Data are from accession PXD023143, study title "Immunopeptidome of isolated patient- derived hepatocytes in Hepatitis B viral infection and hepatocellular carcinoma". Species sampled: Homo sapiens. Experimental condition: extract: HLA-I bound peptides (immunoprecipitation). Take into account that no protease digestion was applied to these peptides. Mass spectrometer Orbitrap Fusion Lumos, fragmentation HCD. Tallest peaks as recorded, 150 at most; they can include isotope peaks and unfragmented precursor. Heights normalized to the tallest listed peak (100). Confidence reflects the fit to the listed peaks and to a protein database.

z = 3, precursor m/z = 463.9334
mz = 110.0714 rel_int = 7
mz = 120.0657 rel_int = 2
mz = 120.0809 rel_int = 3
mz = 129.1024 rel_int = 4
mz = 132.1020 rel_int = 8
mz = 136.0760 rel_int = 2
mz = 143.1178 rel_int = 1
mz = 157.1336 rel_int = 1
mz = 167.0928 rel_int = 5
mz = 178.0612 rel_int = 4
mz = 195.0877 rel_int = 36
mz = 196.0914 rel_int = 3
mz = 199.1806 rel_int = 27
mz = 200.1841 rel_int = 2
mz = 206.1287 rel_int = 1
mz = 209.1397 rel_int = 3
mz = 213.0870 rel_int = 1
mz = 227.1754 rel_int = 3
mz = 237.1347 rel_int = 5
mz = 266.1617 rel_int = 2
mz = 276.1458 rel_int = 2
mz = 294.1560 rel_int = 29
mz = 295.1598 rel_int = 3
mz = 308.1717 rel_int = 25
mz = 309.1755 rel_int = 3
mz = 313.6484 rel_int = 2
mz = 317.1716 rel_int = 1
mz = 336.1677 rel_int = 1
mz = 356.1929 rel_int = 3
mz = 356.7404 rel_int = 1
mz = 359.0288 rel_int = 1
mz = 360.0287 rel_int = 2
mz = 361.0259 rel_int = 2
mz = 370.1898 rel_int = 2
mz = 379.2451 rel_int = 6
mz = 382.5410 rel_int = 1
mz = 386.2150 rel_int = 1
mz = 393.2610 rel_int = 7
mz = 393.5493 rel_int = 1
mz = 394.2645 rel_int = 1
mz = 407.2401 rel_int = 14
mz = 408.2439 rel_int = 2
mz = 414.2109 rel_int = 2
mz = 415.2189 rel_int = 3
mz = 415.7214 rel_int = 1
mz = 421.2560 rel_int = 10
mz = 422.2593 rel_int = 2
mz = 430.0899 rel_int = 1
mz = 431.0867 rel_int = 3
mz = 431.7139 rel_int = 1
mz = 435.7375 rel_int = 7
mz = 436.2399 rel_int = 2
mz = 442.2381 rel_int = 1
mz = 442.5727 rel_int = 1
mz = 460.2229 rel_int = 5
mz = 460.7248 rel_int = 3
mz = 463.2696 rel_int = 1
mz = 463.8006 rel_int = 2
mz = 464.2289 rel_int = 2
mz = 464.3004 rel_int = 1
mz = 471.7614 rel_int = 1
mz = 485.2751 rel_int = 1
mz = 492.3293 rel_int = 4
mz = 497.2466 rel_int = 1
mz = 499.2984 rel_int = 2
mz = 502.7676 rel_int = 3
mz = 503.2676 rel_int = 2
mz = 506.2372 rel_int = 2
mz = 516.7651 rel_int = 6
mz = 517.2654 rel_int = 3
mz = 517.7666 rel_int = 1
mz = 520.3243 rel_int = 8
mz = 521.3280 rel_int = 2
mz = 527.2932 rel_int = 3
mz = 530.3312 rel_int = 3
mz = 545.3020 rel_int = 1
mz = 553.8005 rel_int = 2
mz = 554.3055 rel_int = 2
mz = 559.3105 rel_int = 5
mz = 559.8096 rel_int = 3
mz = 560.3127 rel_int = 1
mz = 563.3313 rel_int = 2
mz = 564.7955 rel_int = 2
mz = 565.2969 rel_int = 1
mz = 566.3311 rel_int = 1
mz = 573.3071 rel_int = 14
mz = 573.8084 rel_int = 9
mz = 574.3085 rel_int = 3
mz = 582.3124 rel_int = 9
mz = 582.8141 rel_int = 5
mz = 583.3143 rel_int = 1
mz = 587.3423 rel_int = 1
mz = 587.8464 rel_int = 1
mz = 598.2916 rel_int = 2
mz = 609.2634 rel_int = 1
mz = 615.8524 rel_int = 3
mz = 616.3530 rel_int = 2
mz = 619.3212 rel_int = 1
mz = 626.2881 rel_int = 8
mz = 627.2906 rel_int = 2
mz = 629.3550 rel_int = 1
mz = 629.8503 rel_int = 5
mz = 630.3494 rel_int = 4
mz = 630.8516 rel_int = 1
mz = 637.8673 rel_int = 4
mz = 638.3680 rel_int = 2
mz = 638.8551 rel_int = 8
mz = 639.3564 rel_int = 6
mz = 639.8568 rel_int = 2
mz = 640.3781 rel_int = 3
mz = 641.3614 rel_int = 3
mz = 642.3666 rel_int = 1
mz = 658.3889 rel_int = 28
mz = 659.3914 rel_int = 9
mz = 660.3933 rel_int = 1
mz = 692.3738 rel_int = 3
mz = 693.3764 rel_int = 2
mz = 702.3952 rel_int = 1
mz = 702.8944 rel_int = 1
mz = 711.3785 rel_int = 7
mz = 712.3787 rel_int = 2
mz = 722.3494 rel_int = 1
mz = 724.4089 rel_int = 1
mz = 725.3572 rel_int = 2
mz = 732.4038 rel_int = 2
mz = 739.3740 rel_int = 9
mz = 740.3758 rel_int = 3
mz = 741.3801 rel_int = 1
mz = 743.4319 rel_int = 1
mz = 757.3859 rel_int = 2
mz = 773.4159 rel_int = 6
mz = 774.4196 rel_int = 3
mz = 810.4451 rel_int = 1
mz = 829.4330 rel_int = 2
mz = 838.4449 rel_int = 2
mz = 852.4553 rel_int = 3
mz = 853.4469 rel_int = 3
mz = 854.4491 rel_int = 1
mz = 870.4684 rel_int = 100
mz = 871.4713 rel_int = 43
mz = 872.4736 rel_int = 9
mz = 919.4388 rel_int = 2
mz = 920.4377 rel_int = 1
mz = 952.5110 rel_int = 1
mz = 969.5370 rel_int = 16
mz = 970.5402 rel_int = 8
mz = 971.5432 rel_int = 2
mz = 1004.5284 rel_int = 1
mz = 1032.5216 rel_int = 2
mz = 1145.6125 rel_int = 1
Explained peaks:
132.10  y1
530.33  y4
658.39  y5
773.42  y6
870.47  y7
435.74  y7++
969.54  y8
485.28  y8++
553.80  y9++
582.31  y10++
638.86  y11++
227.18  b2
421.26  b4
520.32  b5
732.40  b7
1145.61  b10
573.31  b10++
629.85  b11++
640.38  y5-H2O
641.36  y5-NH3
852.46  y7-H2O
853.45  y7-NH3
952.51  y8-NH3
564.80  b10-NH3++
199.18  a2
393.26  a4
492.33  a5
167.09  internal GH-CO
195.09  internal GH
209.14  internal HV-CO
213.09  internal PD
237.13  internal HV
294.16  internal GHV
308.17  internal IGH
407.24  internal IGHV
414.21  internal QRE
497.25  internal PDQR
527.29  internal QREI
626.29  internal PDQRE
739.37  internal PDQREI
110.07  imm H
196.09  internal GH 13C
200.18  a2 13C
295.16  internal GHV 13C
309.18  internal IGH 13C
394.26  a4 13C
408.24  internal IGHV 13C
422.26  b4 13C
436.24  y7++ 13C
521.33  b5 13C
554.31  y9++ 13C
565.30  b10-NH3++ 13C
573.81  b10++ 13C
574.31  b10++ 13C2
582.81  y10++ 13C
583.31  y10++ 13C2
627.29  internal PDQRE 13C
630.35  b11++ 13C
630.85  b11++ 13C2
639.36  y11++ 13C
639.86  y11++ 13C2
642.37  y5-NH3 13C
659.39  y5 13C
660.39  y5 13C2
740.38  internal PDQREI 13C
741.38  internal PDQREI 13C2
774.42  y6 13C
854.45  y7-NH3 13C
871.47  y7 13C
872.47  y7 13C2
970.54  y8 13C
971.54  y8 13C2
Likeliest peptide: LIGHVPDQREII
Estimated confidence: confident
Other candidates: none found
PTMs: none; Explained intensity: 78%; Bonds covered: 10 of 11; Protein match: Phosphoenolpyruvate carboxykinase [GTP], mitochondrial (PCK2, Q16822); Position in protein: 236-247; Measured neutral mass: 1388.778 Da; Order not shown by the fragments: R9-E10